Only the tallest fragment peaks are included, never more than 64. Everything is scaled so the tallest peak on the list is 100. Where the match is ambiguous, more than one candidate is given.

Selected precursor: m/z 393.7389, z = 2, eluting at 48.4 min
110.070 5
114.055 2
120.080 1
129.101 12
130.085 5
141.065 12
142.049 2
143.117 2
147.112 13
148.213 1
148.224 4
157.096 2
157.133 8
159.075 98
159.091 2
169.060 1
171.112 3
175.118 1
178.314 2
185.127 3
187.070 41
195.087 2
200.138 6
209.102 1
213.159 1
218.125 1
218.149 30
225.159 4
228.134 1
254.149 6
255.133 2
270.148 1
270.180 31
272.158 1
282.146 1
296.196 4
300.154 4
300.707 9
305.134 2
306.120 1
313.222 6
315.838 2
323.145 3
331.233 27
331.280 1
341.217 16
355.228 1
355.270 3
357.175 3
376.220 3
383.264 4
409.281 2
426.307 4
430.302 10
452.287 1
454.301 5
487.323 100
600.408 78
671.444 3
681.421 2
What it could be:
#1 DALGVLAK - 99%
PTMs: none
Molecular formula: C35H63N9O11
Calculated mass: 785.4647 Da
Precursor error: -1.8 ppm
Share of listed intensity explained: 86%
Order taken from the database: none
Fragment matches: {"129.10": "y1-H2O", "130.09": "y1-NH3", "143.12": "internal LG-CO", "147.11": "y1", "157.10": "internal GV", "157.13": "internal AL-CO", "159.08": "a2", "169.06": "b2-H2O", "171.11": "internal LG", "185.13": "internal AL", "187.07": "b2", "200.14": "y2-H2O", "213.16": "internal VL", "218.15": "y2", "270.18": "internal LGV", "272.16": "a3", "282.15": "b3-H2O", "300.15": "b3", "300.71": "y6 2+", "313.22": "y3-H2O", "331.23": "y3", "341.22": "internal ALGV", "357.18": "b4", "383.26": "internal LGVL", "430.30": "y4", "487.32": "y5", "600.41": "y6", "671.44": "y7"}

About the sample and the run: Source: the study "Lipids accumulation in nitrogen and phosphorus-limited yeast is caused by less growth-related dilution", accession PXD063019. Species in the dataset: Yarrowia lipolytica and Rhodotorula toruloides. Sample conditions: strain: IFO0880; material: cells; method: label-free data-dependent acquisition, Orbitrap Fusion Lumos. Peptides were generated by digestion with trypsin. Fragmentation technique: HCD.